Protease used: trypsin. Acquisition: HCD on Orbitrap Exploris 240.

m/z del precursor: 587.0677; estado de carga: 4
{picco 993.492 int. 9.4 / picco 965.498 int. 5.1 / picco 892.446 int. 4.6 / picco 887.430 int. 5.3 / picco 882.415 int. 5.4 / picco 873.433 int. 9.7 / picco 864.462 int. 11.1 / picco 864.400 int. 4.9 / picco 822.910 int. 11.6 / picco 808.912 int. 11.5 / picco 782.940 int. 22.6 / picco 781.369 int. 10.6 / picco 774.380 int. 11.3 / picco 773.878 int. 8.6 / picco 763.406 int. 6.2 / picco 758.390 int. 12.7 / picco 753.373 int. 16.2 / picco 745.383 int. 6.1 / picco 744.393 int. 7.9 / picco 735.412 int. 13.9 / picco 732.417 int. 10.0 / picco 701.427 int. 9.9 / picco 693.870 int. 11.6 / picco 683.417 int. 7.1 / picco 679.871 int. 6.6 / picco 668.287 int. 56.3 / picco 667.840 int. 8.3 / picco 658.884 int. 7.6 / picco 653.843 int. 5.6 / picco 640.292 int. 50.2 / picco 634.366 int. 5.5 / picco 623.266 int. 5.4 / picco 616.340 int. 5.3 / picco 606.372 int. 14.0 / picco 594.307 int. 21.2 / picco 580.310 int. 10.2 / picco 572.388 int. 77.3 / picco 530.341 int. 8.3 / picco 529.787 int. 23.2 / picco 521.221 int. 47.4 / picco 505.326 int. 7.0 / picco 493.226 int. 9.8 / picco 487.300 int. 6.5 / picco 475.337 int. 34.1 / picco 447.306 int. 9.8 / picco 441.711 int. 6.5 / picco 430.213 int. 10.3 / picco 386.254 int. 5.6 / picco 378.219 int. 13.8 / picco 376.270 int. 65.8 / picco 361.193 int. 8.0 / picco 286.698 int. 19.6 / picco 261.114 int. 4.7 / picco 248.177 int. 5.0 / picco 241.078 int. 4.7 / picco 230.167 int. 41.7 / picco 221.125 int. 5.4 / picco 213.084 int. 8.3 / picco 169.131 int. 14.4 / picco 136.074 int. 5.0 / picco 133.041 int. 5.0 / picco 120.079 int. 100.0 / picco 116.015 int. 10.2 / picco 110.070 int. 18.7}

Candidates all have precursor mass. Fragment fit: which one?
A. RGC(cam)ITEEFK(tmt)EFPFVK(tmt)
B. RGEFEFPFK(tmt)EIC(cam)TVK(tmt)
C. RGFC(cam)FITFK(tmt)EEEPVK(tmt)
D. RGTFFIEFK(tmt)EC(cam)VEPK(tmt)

Pick C, RGFC(cam)FITFK(tmt)EEEPVK(tmt). Matched b and y ions stand at 2 for A, 2 for B, 19 for C and 3 for D.

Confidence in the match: 99%
Ions assigned:
Imm-F 120.079
y3 572.388
y1 376.270
b5 668.287
a5 640.292
b4 521.221
cleaved tag 230.167
y2 475.337
y9²⁺ 782.940
y3²⁺ 286.698
a6 753.373
internal TFK(tmt) 606.372
internal TFK(tmt)E 735.412
b10²⁺ 758.390
b11²⁺ 822.910
b9²⁺ 693.870
b6 781.369
y8²⁺ 732.417
y4 701.427
a4 493.226
b3 361.193
y7²⁺ 658.884
y4-H2O 683.417
internal FK(tmt) 505.326
b7²⁺ 441.711
internal K(tmt)E 487.300
internal FK(tmt)EE 763.406
internal K(tmt)EEE 745.383
internal FK(tmt)E 634.366
b7 882.415
internal K(tmt)EE 616.340
b12²⁺ 887.430
Imm-C(cam) 133.041
b7-H2O 864.400
b4²⁺ 261.114